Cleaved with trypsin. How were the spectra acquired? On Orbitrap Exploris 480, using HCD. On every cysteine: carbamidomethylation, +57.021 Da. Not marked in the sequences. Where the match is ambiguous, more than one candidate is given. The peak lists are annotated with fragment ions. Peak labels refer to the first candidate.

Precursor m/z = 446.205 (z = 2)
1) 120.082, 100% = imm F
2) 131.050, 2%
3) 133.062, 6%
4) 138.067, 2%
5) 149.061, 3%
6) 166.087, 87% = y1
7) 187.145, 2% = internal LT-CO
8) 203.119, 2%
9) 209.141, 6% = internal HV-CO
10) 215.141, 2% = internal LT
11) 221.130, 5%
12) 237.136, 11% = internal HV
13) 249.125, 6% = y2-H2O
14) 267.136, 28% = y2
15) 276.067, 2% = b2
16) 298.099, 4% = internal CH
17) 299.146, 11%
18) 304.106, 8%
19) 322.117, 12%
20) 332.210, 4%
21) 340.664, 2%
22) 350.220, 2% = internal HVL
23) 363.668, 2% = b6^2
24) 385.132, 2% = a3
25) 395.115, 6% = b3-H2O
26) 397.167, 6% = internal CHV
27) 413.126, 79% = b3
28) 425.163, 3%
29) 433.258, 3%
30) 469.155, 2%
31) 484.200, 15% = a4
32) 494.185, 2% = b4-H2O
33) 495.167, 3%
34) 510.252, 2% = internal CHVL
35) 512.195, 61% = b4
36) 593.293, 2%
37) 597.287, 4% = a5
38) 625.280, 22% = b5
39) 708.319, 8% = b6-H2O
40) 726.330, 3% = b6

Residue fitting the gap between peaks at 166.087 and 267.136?
Spacing 101.049 -> threonine (T), residue mass 101.048.

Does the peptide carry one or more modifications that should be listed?
No modifications to list.

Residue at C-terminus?
F = phenylalanine.

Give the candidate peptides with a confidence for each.
DCHVLTF
Match confidence: 0.98

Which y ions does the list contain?
y1 and y2.

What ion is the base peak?
m/z 120.082 is assigned as imm F, that is, the immonium ion of phenylalanine.